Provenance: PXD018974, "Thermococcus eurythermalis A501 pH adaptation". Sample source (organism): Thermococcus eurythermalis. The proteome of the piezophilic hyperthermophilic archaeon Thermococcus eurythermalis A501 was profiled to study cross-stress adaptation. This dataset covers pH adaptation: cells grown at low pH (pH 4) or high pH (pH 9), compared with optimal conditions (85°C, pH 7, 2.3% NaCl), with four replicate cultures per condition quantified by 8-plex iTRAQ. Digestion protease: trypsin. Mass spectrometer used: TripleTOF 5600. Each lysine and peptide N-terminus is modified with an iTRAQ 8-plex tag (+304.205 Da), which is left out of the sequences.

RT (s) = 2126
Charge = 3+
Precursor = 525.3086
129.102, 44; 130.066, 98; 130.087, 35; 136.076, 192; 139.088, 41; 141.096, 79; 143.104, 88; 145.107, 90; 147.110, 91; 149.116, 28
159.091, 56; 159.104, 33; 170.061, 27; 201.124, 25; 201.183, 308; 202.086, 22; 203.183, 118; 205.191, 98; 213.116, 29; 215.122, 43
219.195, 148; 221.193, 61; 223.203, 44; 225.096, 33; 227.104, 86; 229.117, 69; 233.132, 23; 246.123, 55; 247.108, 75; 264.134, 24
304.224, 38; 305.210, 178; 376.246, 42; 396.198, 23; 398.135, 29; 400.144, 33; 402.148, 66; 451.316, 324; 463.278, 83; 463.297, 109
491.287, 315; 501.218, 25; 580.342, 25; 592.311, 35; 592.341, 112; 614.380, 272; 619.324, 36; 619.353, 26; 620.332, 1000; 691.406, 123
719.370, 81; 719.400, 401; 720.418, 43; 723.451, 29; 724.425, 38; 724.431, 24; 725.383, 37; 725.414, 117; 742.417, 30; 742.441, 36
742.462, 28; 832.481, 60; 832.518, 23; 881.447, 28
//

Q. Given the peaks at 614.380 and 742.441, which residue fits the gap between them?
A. The spacing comes out at 128.061. That corresponds to glutamine (Q), residue mass 128.059.

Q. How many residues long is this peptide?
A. The peptide has 7 residues.

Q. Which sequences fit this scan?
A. WEVIQYK (99%)

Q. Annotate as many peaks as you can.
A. 620.332 -> b2, 719.400 -> b3, 451.316 -> y1, 491.287 -> b1, 614.380 -> y2, 136.076 -> Imm-Y, 305.210 -> cleaved tag, 691.406 -> a3, 725.414 -> y3-NH3, 592.341 -> a2, 463.297 -> a1, 229.117 -> int(EV), 832.481 -> b4, 159.091 -> Imm-W, 724.425 -> y3-H2O, 742.441 -> y3, 201.124 -> int(EV-CO)